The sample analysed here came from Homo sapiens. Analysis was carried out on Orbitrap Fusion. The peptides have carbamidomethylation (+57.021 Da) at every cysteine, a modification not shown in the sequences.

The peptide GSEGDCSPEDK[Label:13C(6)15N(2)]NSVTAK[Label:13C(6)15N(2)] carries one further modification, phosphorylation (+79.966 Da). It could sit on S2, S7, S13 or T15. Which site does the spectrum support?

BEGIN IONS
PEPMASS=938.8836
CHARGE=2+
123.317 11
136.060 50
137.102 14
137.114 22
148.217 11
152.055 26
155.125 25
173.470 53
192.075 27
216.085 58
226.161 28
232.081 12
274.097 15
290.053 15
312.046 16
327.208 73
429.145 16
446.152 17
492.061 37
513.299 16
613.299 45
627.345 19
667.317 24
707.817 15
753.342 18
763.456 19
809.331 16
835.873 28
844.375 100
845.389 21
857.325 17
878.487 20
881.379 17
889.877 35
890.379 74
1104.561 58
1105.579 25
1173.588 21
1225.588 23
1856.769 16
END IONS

Localized to S7: GSEGDCS[Phospho]PEDK[Label:13C(6)15N(2)]NSVTAK[Label:13C(6)15N(2)]. Take b3 at 274.097 and b5 at 446.152: this evidence fits S7 and not S2. y6 at 627.345, y8 at 878.487 and y10 at 1104.561 can be explained by S7 but not by S13. A modification at S7 accounts for y3 at 327.208, y8 at 878.487 and y10 at 1104.561, whereas one at T15 does not.

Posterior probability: 99%
Fragment assignments: 137.11 = y1-H2O | 155.13 = y1 | 226.16 = y2 | 274.10 = b3 | 327.21 = y3 | 446.15 = b5 | 513.30 = y5 | 627.35 = y6 | 667.32 = y12-H3PO4 2+ | 753.34 = y14-H3PO4 2+ | 763.46 = y7 | 878.49 = y8 | 889.88 = precursor-H3PO4 2+ | 890.38 = precursor-H3PO4 2+ isotope | 1104.56 = y10 | 1105.58 = y10 isotope | 1173.59 = y11-H3PO4